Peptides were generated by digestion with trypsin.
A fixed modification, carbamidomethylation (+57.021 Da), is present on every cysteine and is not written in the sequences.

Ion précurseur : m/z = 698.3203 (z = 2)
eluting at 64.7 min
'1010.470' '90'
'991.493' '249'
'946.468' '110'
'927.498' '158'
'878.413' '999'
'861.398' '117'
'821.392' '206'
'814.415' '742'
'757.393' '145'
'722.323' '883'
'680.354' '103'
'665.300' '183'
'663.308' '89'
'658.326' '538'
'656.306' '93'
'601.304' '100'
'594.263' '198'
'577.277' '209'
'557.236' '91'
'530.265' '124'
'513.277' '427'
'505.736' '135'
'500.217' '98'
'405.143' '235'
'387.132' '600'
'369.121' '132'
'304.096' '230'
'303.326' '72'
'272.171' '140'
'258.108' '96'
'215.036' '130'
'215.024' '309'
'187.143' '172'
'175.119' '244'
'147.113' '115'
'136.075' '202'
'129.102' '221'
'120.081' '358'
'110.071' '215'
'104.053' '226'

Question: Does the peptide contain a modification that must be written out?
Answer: Yes, record oxidation on M12.

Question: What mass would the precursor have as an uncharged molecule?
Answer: 1394.626 Da, where the mass equals 2 times (m/z − 1.00728).

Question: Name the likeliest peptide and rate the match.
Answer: DGMTIGVGAGQM(ox)SR
How sure: 0.99

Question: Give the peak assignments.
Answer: 175.119 y1, 594.263 y5, 665.300 y6, 722.323 y7, 821.392 y8, 878.413 y9, 991.493 y10, 304.096 b3, 405.143 b4, 530.265 y5-64, 601.304 y6-64, 658.326 y7-64, 757.393 y8-64, 814.415 y9-64, 927.498 y10-64, 387.132 b4-18, 500.217 b5-18, 557.236 b6-18, 656.306 b7-18, 104.053 imm M

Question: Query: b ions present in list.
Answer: b3 and b4.

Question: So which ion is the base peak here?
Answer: The signal at m/z 878.413 is annotated y9: the last 9 residues (GVGAGQMSR), charge 1+.

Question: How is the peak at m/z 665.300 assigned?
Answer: The signal at m/z 665.300 is annotated y6: the last 6 residues (AGQMSR), charge 1+.

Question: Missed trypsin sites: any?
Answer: None present.